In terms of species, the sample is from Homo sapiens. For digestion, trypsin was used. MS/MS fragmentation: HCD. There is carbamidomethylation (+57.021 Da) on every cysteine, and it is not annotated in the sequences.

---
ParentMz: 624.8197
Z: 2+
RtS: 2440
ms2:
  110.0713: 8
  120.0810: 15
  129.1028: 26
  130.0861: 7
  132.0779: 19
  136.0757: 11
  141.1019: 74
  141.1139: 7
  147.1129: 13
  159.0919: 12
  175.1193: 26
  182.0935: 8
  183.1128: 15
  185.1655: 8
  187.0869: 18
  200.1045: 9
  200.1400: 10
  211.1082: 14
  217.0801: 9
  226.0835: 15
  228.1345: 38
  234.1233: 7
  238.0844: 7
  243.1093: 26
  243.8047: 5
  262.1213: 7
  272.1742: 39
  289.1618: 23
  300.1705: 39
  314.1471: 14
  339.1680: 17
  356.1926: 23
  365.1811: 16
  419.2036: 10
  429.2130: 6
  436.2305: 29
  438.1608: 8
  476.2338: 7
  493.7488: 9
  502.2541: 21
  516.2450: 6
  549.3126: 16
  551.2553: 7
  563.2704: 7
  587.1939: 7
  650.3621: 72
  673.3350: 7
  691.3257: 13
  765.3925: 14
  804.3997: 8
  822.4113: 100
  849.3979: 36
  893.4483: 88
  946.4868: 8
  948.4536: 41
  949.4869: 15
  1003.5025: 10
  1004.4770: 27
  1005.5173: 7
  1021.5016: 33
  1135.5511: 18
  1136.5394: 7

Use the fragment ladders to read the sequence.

Precursor m/z 624.8197 at 2+ works out to 1247.625 Da neutral mass.

Reading the y ions from the C-terminus, with water plus a proton (19.018) as the start:
y1 175.1193: +156.1015 = R
y2 289.1618: +114.0425 = N
y3 436.2305: +147.0687 = F
y4 549.3126: +113.0821 = L/I
y5 650.3621: +101.0495 = T
y6 765.3925: +115.0304 = D
y7 822.4113: +57.0188 = G
y8 893.4483: +71.0370 = A
y9 1021.5016: +128.0533 = Q
y10 1135.5511: +114.0495 = N
Difference between MH+ and the last y ion: 113.08 = L/I

The b ions, taken from the N-terminus, build up from a proton (1.007):
b2 228.1345: +227.1272 = perhaps A + R, or L/I + N, or Q + V (order unknown)
b3 356.1926: +128.0581 = Q

The matched peptide reads INQAGDTIFNR and has a calculated mass of 1247.626 Da. The mass differences alone cannot distinguish L from I.

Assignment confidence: 0.99
Ions assigned: 120.0810 imm. F, 175.1193 y1, 200.1045 int. QA, 200.1400 a2, 211.1082 b2-NH3, 217.0801 int. DT, 228.1345 b2, 234.1233 int. FN-CO, 243.1093 int. NQ, 262.1213 int. FN, 289.1618 y2, 314.1471 int. NQA, 339.1680 b3-NH3, 356.1926 b3, 419.2036 y3-NH3, 436.2305 y3, 502.2541 y9-H2O(2+), 549.3126 y4, 650.3621 y5, 765.3925 y6, 804.3997 y7-H2O, 822.4113 y7, 893.4483 y8, 1003.5025 y9-H2O, 1004.4770 y9-NH3, 1021.5016 y9, 1135.5511 y10